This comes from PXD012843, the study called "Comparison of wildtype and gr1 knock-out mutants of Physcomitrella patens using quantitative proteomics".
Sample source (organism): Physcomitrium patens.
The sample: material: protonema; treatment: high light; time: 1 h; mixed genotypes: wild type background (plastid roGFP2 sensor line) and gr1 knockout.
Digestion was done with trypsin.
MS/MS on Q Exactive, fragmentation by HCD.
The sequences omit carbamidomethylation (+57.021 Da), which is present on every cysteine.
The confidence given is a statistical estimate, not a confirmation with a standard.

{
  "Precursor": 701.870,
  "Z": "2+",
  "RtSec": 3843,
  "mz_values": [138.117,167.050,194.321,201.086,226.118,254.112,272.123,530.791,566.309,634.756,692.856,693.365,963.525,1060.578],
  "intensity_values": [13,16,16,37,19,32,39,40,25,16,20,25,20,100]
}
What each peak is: {"201.09": "b2+", "254.11": "b3-H2O+", "272.12": "b3+", "530.79": "y9++", "566.31": "y10++", "692.86": "parent-H2O++", "963.53": "y8+", "1060.58": "y9+"}
Top hit: EAAAPYERPALSK (90%)
PTMs: none
Cleavages seen: 4 of 12
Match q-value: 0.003
Observed mass: 1401.725 Da